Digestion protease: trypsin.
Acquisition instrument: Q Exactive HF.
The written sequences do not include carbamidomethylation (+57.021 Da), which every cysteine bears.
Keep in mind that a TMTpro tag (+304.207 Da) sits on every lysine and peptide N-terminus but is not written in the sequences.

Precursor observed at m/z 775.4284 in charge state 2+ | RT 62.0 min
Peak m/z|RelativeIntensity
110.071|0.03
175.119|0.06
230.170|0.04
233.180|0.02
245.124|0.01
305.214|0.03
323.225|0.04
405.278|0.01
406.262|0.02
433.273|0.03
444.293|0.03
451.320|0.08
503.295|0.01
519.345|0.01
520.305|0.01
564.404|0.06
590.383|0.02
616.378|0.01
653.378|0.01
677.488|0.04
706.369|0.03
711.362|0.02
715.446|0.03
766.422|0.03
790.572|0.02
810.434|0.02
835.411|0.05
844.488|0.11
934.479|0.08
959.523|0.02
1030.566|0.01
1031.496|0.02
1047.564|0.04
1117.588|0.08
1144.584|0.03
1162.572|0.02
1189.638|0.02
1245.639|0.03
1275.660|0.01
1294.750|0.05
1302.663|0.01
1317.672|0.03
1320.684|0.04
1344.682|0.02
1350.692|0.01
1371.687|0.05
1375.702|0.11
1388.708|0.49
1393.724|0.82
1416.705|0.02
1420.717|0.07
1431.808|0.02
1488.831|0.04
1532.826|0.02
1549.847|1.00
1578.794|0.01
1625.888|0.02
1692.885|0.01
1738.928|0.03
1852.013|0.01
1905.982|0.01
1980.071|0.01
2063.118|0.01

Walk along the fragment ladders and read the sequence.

At charge 2+, a precursor m/z of 775.4284 gives a neutral mass of 1548.842 Da.

y series, read from the C-terminus, beginning at water plus a proton (19.018):
y1 175.119: +156.101 = R
y 503.295: +328.176 = an open gap
y 616.378: +113.083 = L/I
y 715.446: +99.068 = V
y 844.488: +129.042 = E
y 959.523: +115.035 = D
y 1117.588: +158.065 = maybe A + S, or G + T; order not shown
Delta (MH+ - last y): 432.26 = Q with the terminal +304.21

The b series goes from the N-terminus, and its starting value is a proton (1.007):
b1 433.273: +432.266 = Q with the terminal +304.21
b2 520.305: +87.032 = S
b 706.369: +186.064 = maybe W, or A + D, or E + G; order not shown
b 835.411: +129.042 = E
b 934.479: +99.068 = V
b 1047.564: +113.085 = L/I
b 1189.638: +142.074 = a gap consistent with A + A
From the last b ion to the whole peptide (MH+, less water): 342.20 = an open gap

Joining the ladders at b 520.305 and y 959.523: 71.03 = A
Joining the ladders at b 1189.638 and y 175.119: 186.10 = maybe S + V; order not shown

That gives QSADEVL{142.074}{186.10}R; these steps do not settle the rest. Leu and Ile weigh the same, so both are written L.

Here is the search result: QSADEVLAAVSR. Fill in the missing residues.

142.074 Da is AA, whose residues add up to 142.074.
186.10 Da is VS, whose residues add up to 186.100.
The peptide's calculated mass is 1548.843 Da.

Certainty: 99%
Assigned peaks:
175.119: y1
245.124: y2-NH3
305.214: tag ion
405.278: a1
433.273: b1
503.295: y5
520.305: b2
616.378: y6
706.369: b4
715.446: y7
766.422: p-H2O++
835.411: b5
844.488: y8
934.479: b6
959.523: y9
1047.564: b7
1117.588: y11
1189.638: b9
1549.847: p